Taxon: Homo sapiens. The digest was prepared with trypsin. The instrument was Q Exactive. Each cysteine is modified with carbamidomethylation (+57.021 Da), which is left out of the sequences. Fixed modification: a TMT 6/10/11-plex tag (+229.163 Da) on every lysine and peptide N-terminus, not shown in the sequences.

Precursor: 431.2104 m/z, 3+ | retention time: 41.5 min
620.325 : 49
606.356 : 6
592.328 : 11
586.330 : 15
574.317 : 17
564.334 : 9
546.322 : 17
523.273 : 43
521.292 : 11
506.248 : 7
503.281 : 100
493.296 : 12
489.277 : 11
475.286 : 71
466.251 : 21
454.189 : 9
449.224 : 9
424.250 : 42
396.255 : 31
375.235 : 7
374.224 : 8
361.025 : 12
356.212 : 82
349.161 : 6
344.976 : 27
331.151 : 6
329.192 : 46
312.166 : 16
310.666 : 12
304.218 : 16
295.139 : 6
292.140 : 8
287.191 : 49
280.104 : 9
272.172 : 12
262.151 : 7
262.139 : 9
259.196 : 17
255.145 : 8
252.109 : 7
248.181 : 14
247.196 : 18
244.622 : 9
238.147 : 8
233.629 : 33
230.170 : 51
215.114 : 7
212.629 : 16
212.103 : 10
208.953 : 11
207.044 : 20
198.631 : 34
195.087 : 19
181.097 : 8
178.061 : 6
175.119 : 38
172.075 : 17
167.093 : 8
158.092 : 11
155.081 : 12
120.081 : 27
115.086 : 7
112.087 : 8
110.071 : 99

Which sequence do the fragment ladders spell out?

From precursor m/z 431.2104 and charge 3+, the neutral mass comes to 1290.609 Da.

y series from the C-terminal end, starting value H2O + H+ (19.018):
y1 175.119: +156.101 = R
y2 272.172: +97.053 = P
y3 329.192: +57.020 = G
y4 466.251: +137.059 = H
y5 523.273: +57.022 = G
y6 620.325: +97.052 = P
Going from the last y ion to the whole peptide (MH+): 671.29 = residues not identified by this step

b ions, from the N-terminus, starting at a proton (1.007):
b1 287.191: +286.184 = G with the terminal +229.16
b2 454.189: +166.998 = S(+79.97)

Between the cleavages of b 454.189 and y 620.325, by the precursor mass: 218.11 = a gap (could be A + F, in either order)

From these steps alone: GS[+79.9663][218.11]PGHGPR.

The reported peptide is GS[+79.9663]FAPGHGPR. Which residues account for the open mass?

FA weighs 218.106, for the gap of 218.11.
Whole peptide: calculated 1290.607 Da, measured 1290.609.

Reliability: secure
Interpreted peaks: {"y1 +R": 175.119, "y2 +P": 272.172, "y3 +G": 329.192, "y4 +H": 466.251, "y4^2+": 233.629, "y5 +G": 523.273, "y5^2+": 262.139, "y6 +P": 620.325, "y6^2+": 310.666, "b1 +G": 287.191, "b2 +S[+79.9663]": 454.189, "y1-NH3": 158.092, "y2-NH3": 255.145, "y3-NH3": 312.166, "y4-NH3": 449.224, "y5-NH3": 506.248, "b2-H3PO4": 356.212, "b3-H3PO4": 503.281, "b4-H3PO4": 574.317, "a1": 259.196, "int. PG": 155.081, "int. GH-CO": 167.093, "int. GH": 195.087, "int. GHG": 252.109, "int. PGH": 292.140, "int. PGHG": 349.161, "Imm-H": 110.071, "Imm-R-NH3": 112.087, "Imm-F": 120.081, "tag ion": 230.170}